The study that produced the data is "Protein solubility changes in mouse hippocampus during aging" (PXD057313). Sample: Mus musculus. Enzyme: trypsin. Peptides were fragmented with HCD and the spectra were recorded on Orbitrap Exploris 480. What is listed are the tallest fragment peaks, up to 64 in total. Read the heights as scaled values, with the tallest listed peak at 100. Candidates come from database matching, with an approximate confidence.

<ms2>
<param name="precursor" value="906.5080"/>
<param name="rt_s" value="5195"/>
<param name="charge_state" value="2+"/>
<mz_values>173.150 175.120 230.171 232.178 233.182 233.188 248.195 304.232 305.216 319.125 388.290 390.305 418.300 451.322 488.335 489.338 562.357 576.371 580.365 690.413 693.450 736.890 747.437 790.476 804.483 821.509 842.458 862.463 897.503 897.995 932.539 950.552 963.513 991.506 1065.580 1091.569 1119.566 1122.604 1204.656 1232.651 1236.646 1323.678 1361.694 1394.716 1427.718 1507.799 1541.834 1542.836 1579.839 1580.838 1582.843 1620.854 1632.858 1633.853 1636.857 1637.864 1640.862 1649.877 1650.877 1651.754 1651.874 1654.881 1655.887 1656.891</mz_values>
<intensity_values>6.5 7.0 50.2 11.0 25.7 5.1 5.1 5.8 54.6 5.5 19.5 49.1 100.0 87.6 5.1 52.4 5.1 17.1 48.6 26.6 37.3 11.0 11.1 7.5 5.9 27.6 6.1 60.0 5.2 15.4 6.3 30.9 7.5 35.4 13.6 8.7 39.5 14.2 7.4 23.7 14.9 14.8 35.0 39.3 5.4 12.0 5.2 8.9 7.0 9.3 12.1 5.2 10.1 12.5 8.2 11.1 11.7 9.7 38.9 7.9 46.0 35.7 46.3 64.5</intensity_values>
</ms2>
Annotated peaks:
  451.32 y1
  580.37 y2
  693.45 y3
  821.51 y4
  950.55 y5
  1065.58 y6
  1122.60 y7
  1236.65 y8
  1323.68 y9
  1394.72 y10
  418.30 b1
  489.34 b2
  576.37 b3
  690.41 b4
  747.44 b5
  862.46 b6
  991.51 b7
  1119.57 b8
  1232.65 b9
  1361.69 b10
  562.36 y2-18
  804.48 y4-17
  932.54 y5-18
  390.31 a1
  963.51 a7
  1091.57 a8
  1204.66 a9
  897.50 parent-18^2
  898.00 parent-17^2
  305.22 cleaved tag
Match: (tmtpro)-IASNGDEQLEK(tmtpro)
ID confidence: 99%
Precursor mass error: +5.1 ppm; Explained intensity: 62%; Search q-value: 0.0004; Source protein: Rab GTPase-activating protein 1-like (Rabgap1l, A6H6A9); Residues: 47-57; Observed mass: 1811.001 Da